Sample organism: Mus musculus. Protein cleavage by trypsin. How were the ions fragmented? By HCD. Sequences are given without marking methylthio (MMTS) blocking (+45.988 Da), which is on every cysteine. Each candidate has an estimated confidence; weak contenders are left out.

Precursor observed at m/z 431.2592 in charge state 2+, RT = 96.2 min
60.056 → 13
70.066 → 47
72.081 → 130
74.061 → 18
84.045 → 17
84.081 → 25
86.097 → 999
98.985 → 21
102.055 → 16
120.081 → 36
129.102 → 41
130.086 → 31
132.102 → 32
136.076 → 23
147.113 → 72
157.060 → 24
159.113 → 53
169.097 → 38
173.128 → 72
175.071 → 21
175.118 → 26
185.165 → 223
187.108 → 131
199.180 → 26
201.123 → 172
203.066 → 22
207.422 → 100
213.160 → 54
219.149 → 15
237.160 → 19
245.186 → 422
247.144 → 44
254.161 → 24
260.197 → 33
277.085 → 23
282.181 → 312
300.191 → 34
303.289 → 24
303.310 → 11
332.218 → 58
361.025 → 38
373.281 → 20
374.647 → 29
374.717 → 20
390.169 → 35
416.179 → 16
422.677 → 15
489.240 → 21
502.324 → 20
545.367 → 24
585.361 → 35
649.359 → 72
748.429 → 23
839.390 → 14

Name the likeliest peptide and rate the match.
  LVM[Oxidation]EIIK - very strong

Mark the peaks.
immonium L/I = 86.097; a2 = 185.165; immonium V = 72.081; y1 = 147.113; y5 = 649.359; b2 = 213.160; y1-H2O = 129.102; y5-CH4SO = 585.361; int(M[Oxidation]EI) = 390.169; y2 = 260.197; y1-NH3 = 130.086; immonium K-NH3 = 84.081; y6 = 748.429; int(M[Oxidation]E) = 277.085; b4 = 489.240; y4 = 502.324; y3 = 373.281; y6²⁺ = 374.717; immonium E-H2O = 84.045; immonium E = 102.055

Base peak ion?
The m/z 86.097 peak is immonium L/I, meaning the immonium ion of leucine or isoleucine.

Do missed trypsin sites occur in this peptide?
None.

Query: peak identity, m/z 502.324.
The peak at m/z 502.324 is y4: the last 4 residues (EIIK), charge 1+.